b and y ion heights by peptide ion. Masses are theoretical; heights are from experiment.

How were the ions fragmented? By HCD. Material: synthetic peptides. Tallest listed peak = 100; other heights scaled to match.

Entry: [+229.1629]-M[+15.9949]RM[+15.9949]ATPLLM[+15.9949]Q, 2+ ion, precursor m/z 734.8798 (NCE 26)
147.0764 35 y1
294.1118 83 y2
377.2056 5 b1
407.1959 30 y3
426.7171 3 b5 2+
531.7855 27 b7 2+
533.3067 3 b2
588.3275 55 b8 2+
617.3327 65 y5
661.8452 100 b9 2+
718.3804 78 y6
751.3792 7 b4
852.4269 28 b5
1062.5637 15 b7
1175.6478 22 b8
1322.6832 5 b9

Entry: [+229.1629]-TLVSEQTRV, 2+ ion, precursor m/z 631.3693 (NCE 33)
118.0863 5 y1
274.1874 7 y2
331.2179 68 b1
375.2350 8 y3
444.3019 62 b2
503.2936 63 y4
543.3704 86 b3
572.8298 100 b8 2+
630.4024 42 b4
719.3682 58 y6
759.4450 78 b5
818.4366 47 y7
887.5035 37 b6
931.5208 52 y8
988.5513 12 b7

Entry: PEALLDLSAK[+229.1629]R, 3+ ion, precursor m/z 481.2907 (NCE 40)
175.1190 54 y1
227.1026 69 b2
266.6920 2 y2 2+
298.1397 39 b3
302.2106 5 y3 2+
345.7266 8 y4 2+
402.2687 100 y5 2+
411.2238 4 b4
459.7821 14 y6 2+
516.3242 32 y7 2+
572.8662 22 y8 2+
603.4139 4 y3
608.3848 45 y9 2+
672.9061 30 y10 2+
690.4460 12 y4
803.5300 19 y5
918.5570 22 y6
1031.6411 14 y7
1144.7251 3 y8

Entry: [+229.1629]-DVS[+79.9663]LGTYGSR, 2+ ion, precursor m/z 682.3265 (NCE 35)
175.1190 69 y1
262.1510 8 y2
319.1725 21 y3
345.1971 100 b1
444.2656 29 b2
482.2358 19 y4
583.2834 13 y5
640.3049 28 y6
753.3890 31 y7

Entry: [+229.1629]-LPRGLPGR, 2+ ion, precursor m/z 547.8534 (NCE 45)
175.1190 100 y1
232.1404 5 y2
250.1530 1 y5 2+
327.2184 10 b4 2+
328.2036 3 y6 2+
329.1932 36 y3
343.2543 100 b1
376.7299 19 y7 2+
383.7605 3 b5 2+
432.2869 4 b6 2+
440.3070 3 b2
442.2773 8 y4
499.2987 36 y5
653.4296 6 b4
752.4526 6 y7
766.5137 5 b5

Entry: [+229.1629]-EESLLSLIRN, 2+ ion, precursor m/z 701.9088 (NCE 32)
289.1619 8 y2
359.2128 32 b1
402.2459 6 y3
458.2847 15 y8 2+
488.2554 29 b2
575.2874 19 b3
635.8820 100 b9 2+
688.3715 50 b4
715.4461 18 y6
801.4556 44 b5
828.5302 15 y7
888.4876 60 b6
915.5622 45 y8
1001.5717 40 b7
1044.6047 37 y9
1114.6558 31 b8

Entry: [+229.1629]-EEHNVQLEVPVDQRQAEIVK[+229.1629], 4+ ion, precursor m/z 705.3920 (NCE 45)
313.1608 55 b3 2+
359.2128 16 b1
370.1823 100 b4 2+
376.2757 22 y1
419.7165 26 b5 2+
475.3441 13 y2
483.7458 15 b6 2+
488.2554 56 b2
540.2878 2 b7 2+
588.4282 9 y3
600.8668 27 y8 2+
625.3143 41 b3
658.3802 3 y9 2+
707.9144 1 y10 2+
717.4708 5 y4
739.3572 19 b4
756.4408 13 y11 2+
788.5079 6 y5
805.9750 3 y12 2+
838.4257 9 b5
870.4963 2 y13 2+
916.5665 4 y6
927.0383 1 y14 2+
966.4843 3 b6
1200.7262 1 y8
1511.8743 1 y11

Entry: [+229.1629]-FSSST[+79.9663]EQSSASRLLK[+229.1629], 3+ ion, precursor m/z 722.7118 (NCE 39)
376.2757 100 y1
377.2386 49 b1
379.7761 3 y4 2+
423.2921 7 y5 2+
458.8107 9 y6 2+
464.2707 22 b2
489.3598 57 y2
502.3267 11 y7 2+
545.8427 24 y8 2+
551.3027 24 b3
602.4438 41 y3
609.8720 58 y9 2+
638.3347 14 b4
674.3933 86 y10 2+